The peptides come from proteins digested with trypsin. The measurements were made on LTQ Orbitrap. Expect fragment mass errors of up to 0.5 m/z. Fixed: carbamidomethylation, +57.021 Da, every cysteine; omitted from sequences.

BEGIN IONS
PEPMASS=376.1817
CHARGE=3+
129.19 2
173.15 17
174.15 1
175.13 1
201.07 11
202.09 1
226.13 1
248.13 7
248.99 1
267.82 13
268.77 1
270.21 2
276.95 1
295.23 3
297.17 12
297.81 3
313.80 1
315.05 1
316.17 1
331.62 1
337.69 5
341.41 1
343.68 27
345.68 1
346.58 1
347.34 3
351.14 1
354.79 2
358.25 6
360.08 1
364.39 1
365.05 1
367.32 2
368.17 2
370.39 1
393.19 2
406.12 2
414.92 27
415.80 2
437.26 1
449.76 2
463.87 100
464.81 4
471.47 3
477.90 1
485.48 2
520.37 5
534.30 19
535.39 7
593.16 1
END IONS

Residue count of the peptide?
It has 9 residues.

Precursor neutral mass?
The neutral mass is 1125.523 Da, from (m/z − 1.00728) × 3.

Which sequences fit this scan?
SLS[+79.9663]PKPFDR
Match probability: 99%

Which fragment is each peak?
463.87 y7^2; 343.68 parent-H3PO4^3; 414.92 y7-H3PO4^2; 534.30 y4; 173.15 a2; 267.82 y4^2; 297.17 b5^2 or b6-H3PO4^2; 201.07 b2; 535.39 y4 13C; 248.13 b5-H3PO4^2; 520.37 y8^2; 471.47 y8-H3PO4^2; 347.34 y8^3

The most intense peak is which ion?
mz=463.87; ion=y7^2; description=the last 7 residues (SPKPFDR), charge 2+

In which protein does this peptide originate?
Protein IQ-DOMAIN 14 (IQD14, Q8LPG9), residues 155 to 163 (other genes whose proteins hold it: 3).

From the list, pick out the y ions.
y4, y7 and y8.

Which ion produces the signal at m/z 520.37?
That peak, m/z 520.37, is y8^2: the last 8 residues (LSPKPFDR), charge 2+.